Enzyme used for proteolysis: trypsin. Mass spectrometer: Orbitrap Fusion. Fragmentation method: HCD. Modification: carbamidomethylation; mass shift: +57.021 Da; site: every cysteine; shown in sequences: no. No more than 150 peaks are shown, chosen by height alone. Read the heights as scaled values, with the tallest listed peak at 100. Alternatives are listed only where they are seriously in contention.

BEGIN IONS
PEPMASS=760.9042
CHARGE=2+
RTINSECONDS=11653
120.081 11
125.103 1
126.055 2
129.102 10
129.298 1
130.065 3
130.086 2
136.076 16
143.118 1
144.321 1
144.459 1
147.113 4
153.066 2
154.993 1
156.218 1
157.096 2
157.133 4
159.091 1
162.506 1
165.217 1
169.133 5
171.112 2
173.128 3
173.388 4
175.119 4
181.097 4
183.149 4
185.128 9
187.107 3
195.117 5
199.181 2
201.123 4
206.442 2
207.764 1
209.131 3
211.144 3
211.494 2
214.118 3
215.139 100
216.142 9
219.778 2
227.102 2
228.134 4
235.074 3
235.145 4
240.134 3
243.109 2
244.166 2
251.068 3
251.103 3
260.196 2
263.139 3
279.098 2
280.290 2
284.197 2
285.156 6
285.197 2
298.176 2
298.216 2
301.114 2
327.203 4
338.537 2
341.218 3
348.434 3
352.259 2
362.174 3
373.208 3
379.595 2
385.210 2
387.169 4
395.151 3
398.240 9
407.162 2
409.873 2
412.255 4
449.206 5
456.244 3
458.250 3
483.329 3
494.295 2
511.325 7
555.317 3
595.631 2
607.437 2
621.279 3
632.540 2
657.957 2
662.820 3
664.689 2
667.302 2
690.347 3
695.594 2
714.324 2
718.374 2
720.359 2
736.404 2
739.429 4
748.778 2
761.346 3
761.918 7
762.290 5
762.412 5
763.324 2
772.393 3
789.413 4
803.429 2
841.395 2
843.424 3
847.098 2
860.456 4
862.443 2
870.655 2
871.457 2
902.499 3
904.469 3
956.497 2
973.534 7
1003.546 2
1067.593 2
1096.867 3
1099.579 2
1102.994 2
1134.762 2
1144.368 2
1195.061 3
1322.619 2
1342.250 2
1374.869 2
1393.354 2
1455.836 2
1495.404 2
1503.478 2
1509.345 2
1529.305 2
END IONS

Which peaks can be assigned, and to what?
y2	215.139
y3	362.174
y4	449.206
b2	185.128
b3	284.197
b4	398.240
b5	511.325
b7	739.429
b8	902.499
b9	973.534
y3-CH4SO	298.176
y4-CH4SO	385.210
y6-CH4SO	555.317
y7-CH4SO	718.374
b5-NH3	494.295
a2	157.133
a5	483.329
internal AV-CO	143.118
internal AV	171.112
internal VS	187.107
internal VN	214.118
internal NI	228.134
internal SM[Oxidation]	235.074
internal DY-CO	251.103
internal DY	279.098
internal AVN	285.156
internal VNI	327.203
internal NIL	341.218
internal NILD	456.244
Y immonium	136.076
y2 isotope	216.142

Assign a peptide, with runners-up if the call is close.
1) IAVNILDYAVSM[Oxidation]PV (0.99)

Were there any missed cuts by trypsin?
There are none.

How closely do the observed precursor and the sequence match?
m/z calculated: 760.9051. Resulting error: -1.2 ppm.